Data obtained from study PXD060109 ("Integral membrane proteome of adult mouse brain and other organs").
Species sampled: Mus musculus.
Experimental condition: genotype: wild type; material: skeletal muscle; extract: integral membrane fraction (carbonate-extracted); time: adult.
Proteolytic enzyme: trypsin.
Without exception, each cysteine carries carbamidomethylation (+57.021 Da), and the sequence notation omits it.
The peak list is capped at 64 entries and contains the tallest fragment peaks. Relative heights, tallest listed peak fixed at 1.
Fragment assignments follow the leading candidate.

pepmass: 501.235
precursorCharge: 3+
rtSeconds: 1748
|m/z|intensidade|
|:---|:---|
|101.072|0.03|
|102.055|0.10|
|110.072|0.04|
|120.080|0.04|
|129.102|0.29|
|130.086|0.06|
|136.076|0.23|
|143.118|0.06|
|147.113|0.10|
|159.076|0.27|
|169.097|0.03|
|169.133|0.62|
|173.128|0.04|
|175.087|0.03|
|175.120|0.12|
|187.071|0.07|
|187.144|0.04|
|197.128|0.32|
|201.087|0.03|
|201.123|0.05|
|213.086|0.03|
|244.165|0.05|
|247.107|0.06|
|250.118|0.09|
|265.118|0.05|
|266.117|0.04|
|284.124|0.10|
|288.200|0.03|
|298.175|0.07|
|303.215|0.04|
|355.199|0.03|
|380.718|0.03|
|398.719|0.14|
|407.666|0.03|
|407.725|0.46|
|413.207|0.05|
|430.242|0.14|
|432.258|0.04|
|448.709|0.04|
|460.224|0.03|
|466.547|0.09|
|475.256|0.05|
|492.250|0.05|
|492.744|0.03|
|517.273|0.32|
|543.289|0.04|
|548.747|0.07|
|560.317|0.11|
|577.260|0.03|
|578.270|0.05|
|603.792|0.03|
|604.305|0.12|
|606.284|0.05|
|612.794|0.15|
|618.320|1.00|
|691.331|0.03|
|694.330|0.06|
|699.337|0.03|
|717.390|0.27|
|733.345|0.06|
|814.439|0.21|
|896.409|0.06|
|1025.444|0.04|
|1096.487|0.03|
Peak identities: 102.055 is Imm-E | 129.102 is y1-H2O | 130.086 is y1-NH3 | 136.076 is Imm-Y | 147.113 is y1 | 250.118 is a2 | 448.709 is y7^2 | 460.224 is b4-NH3 | 475.256 is y4 | 548.747 is y9^2 | 603.792 is y10-H2O^2 | 604.305 is y5 | 606.284 is b5 | 612.794 is y10^2 | 694.330 is y11^2 | 733.345 is y6 | 896.409 is y7 | 1025.444 is y8 | 1096.487 is y9
Best candidate: NYKAEYEEDRGK
P(correct): 99%
Modified residues: none
Theoretical neutral mass: 1500.6845 Da
Intensity explained: 23%
Bond coverage: 9 of 11
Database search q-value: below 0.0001
Protein match: Nebulin (Neb, A0A571BF58)
Protein positions: 452-463
Protein's organism: Mus musculus
Neutral mass: 1500.683 Da
Order not fixed by the main ion series: D9-G11
Another precursor seems to contribute: DAPVTSGPTR, 2+, precursor 500.76. Ions: 175.120 is y1 | 187.071 is b2 | 284.124 is b3 | 430.242 is y4 | 517.273 is y5 | 618.320 is y6 | 717.390 is y7 | 814.439 is y8